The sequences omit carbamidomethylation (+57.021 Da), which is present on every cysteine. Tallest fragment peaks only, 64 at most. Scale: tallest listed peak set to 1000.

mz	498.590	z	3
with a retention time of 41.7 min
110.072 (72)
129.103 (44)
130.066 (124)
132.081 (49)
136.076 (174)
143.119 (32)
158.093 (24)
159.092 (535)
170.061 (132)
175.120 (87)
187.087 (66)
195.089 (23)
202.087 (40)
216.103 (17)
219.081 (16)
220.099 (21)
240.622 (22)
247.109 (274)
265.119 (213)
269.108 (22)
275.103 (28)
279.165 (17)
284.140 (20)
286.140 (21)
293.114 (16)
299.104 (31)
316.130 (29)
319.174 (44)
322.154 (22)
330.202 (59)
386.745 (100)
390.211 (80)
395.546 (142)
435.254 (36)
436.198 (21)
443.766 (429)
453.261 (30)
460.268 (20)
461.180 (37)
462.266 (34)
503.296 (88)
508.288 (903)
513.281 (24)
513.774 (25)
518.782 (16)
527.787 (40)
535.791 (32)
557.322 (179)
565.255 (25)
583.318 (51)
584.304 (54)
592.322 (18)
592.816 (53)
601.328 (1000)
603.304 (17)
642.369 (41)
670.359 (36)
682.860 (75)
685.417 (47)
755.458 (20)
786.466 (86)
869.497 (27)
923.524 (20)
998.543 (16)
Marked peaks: 175.12: y1 +R; 319.17: y3 +SG; 390.21: y4 +A; 503.30: y5 +I; 330.20: y6 2+ +R; 386.75: y7 2+ +L; 443.77: y8 2+ +N; 508.29: y9 2+ +E; 601.33: y10 2+ +W; 682.86: y11 2+ +Y; 293.11: b2 +EY; 158.09: y1-NH3; 642.37: y6-NH3; 755.46: y7-NH3; 869.50: y8-NH3; 435.25: y8-NH3 2+; 998.54: y9-NH3; 592.32: y10-H2O 2+; 592.82: y10-NH3 2+; 275.10: b2-H2O; 461.18: b3-H2O; 265.12: a2; 316.13: internal WE; 513.28: internal ENLR; 136.08: imm(Y); 159.09: imm(W)
Putative IDs:
1. EYWENLRIASGR 99%
Modified residues: none; Monoisotopic mass: 1492.7423 Da; Matched intensity: 68%; Cleavages seen: 10 of 11; Protein: Betaine--homocysteine S-methyltransferase 1 (BHMT, Q93088); Location: 350-361; Organism: Homo sapiens; Observed mass: 1492.748 Da

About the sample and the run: Species of origin: Homo sapiens. Protein digestion was performed with trypsin. Fragmentation method: HCD.